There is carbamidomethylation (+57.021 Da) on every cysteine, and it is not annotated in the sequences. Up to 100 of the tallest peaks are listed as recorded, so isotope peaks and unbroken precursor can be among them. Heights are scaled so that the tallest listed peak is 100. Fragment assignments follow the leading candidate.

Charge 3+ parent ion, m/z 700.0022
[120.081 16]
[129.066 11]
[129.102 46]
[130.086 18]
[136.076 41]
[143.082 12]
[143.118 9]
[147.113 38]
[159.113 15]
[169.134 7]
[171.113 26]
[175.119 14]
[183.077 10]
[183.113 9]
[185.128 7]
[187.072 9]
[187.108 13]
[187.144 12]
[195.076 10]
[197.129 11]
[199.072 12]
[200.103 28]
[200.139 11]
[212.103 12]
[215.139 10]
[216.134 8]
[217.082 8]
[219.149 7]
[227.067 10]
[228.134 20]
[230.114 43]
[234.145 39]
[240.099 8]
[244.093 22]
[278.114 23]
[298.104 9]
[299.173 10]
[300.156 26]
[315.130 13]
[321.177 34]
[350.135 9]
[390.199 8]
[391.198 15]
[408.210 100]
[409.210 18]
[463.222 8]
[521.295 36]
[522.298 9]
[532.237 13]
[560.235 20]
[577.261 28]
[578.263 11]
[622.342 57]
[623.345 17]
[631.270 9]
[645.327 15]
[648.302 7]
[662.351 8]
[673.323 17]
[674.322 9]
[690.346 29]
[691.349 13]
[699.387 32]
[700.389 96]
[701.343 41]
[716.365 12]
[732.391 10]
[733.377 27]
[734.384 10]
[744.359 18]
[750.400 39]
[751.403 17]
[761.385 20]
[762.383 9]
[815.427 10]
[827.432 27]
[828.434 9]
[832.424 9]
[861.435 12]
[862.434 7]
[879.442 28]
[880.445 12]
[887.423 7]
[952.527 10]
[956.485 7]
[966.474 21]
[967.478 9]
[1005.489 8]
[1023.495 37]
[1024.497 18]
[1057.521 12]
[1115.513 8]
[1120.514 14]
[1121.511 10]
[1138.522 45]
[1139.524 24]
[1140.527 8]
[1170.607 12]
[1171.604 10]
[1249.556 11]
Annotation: y1-H2O = 129.102, y1-NH3 = 130.086, Imm-Y = 136.076, int AA = 143.082, a2 = 143.118, y1 = 147.113, b2 = 171.113, int LA = 185.128, int GE = 187.072, int TI-CO = 187.144, int TI-H2O = 197.129, int SE-H2O = 199.072, int AQ = 200.103, int NL-CO = 200.139, int QT-H2O = 212.103, int TI = 215.139, y2-H2O = 216.134, int SE = 217.082, int NL = 228.134, int QT = 230.114, y2 = 234.145, int QD = 244.093, int YN = 278.114, int NLA = 299.173, b3 = 300.156, int AQD = 315.130, y3 = 321.177, int GEY = 350.135, y4-H2O = 390.199, int YNL = 391.198, y4 = 408.210, y4 13C = 409.210, b4 = 463.222, y5 = 521.295, y5 13C = 522.298, b5-NH3 = 560.235, b5 = 577.261, b5 13C = 578.263, y6 = 622.342, y6 13C = 623.345, a6 = 662.351, b6-NH3 = 673.323, b6-NH3 13C = 674.322, b6 = 690.346, b6 13C = 691.349, y7-H2O = 732.391, y7-NH3 = 733.377, y7-NH3 13C = 734.384, b7-NH3 = 744.359, y7 = 750.400, y7 13C = 751.403, b7 = 761.385, b7 13C = 762.383, b8 = 832.424, y8-H2O = 861.435, y8-H2O 13C = 862.434, y8 = 879.442, y8 13C = 880.445, y9 = 966.474, y9 13C = 967.478, y10-H2O = 1005.489, y10 = 1023.495, y10 13C = 1024.497, y11-H2O = 1120.514, y11-H2O 13C = 1121.511, y11 = 1138.522, y11 13C = 1139.524, y11 13C2 = 1140.527, y12-NH3 = 1249.556
Peptide matches:
1. LGEYNLAAQDGSEQTISSSK - 99%
Modified residues: none; Molecular formula: C87H140N24O36; Share of listed intensity explained: 74%

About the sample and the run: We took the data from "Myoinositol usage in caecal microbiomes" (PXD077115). Derived from Gallus gallus. Culture cell pellets washed in PBS, lysed in SDS buffer, SDS-PAGE with in-gel trypsin digestion, C18 stage-tip cleanup; label-free LC-MS/MS on Orbitrap; protein-SIP analysis with Sipros4. Sample details: material: enrichment culture cell pellet from caecal digesta; treatment: 13C-labelled myo-inositol, 1 mM; dose: 1 mM; time: 8 hour incubation; medium: anaerobic minimal medium, 39 °C. Proteins were cut into peptides with trypsin. Recorded with HCD fragmentation (instrument: Q Exactive HF).